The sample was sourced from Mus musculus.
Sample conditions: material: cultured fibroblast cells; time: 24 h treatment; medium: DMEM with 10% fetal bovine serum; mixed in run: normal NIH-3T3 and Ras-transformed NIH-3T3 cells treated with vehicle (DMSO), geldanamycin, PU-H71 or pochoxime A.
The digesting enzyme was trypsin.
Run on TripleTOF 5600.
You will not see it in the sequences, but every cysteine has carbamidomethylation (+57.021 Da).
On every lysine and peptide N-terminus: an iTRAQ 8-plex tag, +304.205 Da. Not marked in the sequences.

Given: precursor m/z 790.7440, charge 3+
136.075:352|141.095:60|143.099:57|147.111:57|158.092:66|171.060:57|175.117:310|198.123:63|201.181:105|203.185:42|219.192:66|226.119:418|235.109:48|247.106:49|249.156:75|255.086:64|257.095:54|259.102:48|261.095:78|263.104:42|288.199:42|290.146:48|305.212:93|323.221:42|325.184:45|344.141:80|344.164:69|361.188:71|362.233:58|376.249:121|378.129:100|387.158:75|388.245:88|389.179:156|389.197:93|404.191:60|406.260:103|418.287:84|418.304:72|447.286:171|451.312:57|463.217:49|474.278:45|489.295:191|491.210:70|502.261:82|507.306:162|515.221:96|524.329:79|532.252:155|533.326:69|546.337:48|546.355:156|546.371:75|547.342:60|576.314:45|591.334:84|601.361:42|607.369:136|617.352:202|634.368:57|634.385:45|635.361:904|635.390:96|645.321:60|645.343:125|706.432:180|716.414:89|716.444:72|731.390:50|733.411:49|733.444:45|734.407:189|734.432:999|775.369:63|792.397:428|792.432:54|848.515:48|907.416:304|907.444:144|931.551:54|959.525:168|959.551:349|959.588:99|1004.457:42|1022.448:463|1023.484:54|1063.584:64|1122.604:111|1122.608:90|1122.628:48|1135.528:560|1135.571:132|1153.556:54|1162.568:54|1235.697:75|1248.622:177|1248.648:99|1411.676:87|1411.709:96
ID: TTQVPQYILDDFIQNDR
Assignment confidence: very high, 99%
Other possibilities: n/a
Chemical formula: C98[13C]7H164N27[15N]O34
Matched intensity: 64%
Taxon: Mus musculus
Observed mass: 2369.210 Da
Residues whose order the peaks leave open: P5-Q6
Matched peaks: 136.075 imm Y | 158.092 y1-NH3 | 175.117 y1 | 198.123 internal-PQ-CO | 226.119 internal-PQ | 290.146 y2 | 305.212 cleaved tag | 325.184 internal-QVP | 344.141 internal-LDD | 378.129 internal-DDF | 387.158 y3-NH3 | 389.179 internal-PQY | 404.191 y3 | 406.260 b1 | 489.295 b2-H2O | 491.210 internal-LDDF | 502.261 internal-PQYI | 507.306 b2 | 515.221 y4-NH3 | 532.252 y4 | 607.369 a3 | 617.352 b3-H2O | 635.361 b3 | 645.321 y5 | 706.432 a4 | 716.414 b4-H2O | 734.432 b4 | 775.369 y6-NH3 | 792.397 y6 | 907.416 y7 | 931.551 a6 | 959.551 b6 | 1004.457 y8-H2O | 1022.448 y8 | 1122.608 b7 | 1135.528 y9 | 1235.697 b8 | 1248.622 y10 | 1411.676 y11